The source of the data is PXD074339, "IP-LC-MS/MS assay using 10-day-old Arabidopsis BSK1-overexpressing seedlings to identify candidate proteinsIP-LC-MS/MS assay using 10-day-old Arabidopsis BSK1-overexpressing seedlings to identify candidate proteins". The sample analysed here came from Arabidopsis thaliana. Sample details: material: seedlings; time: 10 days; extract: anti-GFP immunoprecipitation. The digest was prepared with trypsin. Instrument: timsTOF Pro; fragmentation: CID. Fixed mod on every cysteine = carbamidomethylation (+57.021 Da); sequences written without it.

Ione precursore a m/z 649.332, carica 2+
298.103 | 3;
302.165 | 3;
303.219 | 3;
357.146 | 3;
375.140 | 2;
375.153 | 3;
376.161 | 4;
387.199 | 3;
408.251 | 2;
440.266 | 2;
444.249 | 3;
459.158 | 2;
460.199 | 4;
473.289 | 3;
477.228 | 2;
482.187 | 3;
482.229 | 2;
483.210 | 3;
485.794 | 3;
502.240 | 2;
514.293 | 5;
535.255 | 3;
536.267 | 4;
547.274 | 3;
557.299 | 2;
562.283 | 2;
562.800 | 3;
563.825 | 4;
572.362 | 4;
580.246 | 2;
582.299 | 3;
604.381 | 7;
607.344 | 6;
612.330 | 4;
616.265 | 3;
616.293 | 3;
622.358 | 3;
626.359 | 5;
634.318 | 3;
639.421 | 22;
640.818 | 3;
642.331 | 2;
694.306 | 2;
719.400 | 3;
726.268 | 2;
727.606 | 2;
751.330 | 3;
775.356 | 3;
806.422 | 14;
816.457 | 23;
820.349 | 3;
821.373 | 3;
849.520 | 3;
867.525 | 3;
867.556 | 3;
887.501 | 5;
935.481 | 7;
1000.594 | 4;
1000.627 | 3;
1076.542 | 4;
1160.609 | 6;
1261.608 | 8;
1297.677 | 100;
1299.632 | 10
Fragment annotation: {"y6": 604.381, "y7 +D": 719.400, "y8 +P": 816.457, "y9 +A": 887.501, "y9++": 444.249, "y10 +L": 1000.594, "y11 +C": 1160.609, "b2 +HC": 298.103, "b4 +LA": 482.229, "b6 +PD": 694.306, "b7 +G": 751.330, "b7++": 376.161, "b8-H2O": 820.349, "precursor-NH3++": 640.818, "precursor": 1297.677}
Proposed peptides: {"HCLAPDGSLVTK": 0.99}
Mods: only the fixed ones; Cleavages seen: 7 of 11; Protein: AUGMIN subunit 4 (AUG4, Q8GYM3); Protein positions: 26-37; Protein's organism: Arabidopsis thaliana; Residues whose order the peaks leave open: S8-K12